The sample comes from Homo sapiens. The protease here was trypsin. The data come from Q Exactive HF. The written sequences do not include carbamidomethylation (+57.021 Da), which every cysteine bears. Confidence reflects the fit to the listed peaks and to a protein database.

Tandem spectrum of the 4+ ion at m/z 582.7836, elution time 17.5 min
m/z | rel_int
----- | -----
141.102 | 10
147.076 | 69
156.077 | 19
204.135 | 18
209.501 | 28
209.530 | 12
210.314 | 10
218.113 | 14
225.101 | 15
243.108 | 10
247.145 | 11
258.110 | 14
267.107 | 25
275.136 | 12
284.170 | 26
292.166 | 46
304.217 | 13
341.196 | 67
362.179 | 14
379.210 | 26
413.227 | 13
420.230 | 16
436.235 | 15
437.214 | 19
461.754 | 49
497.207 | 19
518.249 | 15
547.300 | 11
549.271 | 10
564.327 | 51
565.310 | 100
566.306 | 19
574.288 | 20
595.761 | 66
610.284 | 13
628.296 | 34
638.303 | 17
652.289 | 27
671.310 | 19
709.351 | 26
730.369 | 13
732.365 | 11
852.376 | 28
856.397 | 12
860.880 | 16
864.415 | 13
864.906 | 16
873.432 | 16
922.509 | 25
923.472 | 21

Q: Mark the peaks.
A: 147.076: y(1), 218.113: y(2), 292.166: b(2), 420.230: b(3), 549.271: b(4), 275.136: b(4)²⁺, 852.376: b(7), 595.761: b(10)²⁺, 652.289: b(11)²⁺, 873.432: b(15)²⁺, 628.296: b(16)³⁺, 671.310: b(17)³⁺, 730.369: y(13)-NH3²⁺, 864.415: b(15)-H2O²⁺, 864.906: b(15)-NH3²⁺, 437.214: internal HEVA

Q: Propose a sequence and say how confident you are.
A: YKQESSESHNIVITEHEVAQ - almost certain